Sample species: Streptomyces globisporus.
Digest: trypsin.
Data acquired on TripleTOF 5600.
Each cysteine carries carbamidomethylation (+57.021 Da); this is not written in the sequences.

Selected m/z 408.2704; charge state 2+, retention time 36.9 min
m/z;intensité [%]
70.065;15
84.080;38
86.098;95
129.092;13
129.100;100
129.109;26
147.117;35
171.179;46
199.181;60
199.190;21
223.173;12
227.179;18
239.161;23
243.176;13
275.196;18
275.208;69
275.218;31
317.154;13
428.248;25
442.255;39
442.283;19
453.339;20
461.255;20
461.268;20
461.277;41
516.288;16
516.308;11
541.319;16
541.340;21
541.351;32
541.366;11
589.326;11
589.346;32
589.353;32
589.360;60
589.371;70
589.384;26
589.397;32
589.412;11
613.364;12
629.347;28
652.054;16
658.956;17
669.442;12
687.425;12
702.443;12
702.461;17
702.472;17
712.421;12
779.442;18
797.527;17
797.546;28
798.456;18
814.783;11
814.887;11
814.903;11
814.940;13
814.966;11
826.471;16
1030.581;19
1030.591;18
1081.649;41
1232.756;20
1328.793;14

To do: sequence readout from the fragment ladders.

The precursor, m/z 408.2704 with charge state 2+, has neutral mass 814.526 Da.

With water plus a proton (19.018) as the starting point, the y ladder from the C-terminus reads:
y2 275.208: +256.190 = a mass that would fit K + K
y? 461.268: +186.060 = a gap that may be W, or A + D, or E + G (this step gives no order)
y? 589.371: +128.103 = K
y? 702.443: +113.072 = L/I
Remaining mass between the last y ion and MH+: 113.09 = L/I

The b-ion series, read from the N-terminus, with a start of 1.007 (one proton):
b2 227.179: +226.172 = a mass that would fit L/I + L/I
b? 541.340: +314.161 = a gap that may be K + W (this step gives no order)
b? 669.442: +128.102 = K
Going from the last b ion to the whole peptide (MH+ minus water): 128.08 = K

So far the sequence reads LLK{186.060}KK, with masses in place of the unread parts. Mass does not tell L from I, so L stands for either.

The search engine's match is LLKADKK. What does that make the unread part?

186.060 = AD (calculated 186.064)
Total: 814.528 Da calculated, 814.526 Da from the precursor.

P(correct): 0.98
Identified fragments: 84.080 -> immonium K-17, 86.098 -> immonium L/I, 199.181 -> a2, 227.179 -> b2, 275.208 -> y2, 461.268 -> y4, 541.340 -> b5, 589.371 -> y5, 669.442 -> b6, 702.443 -> y6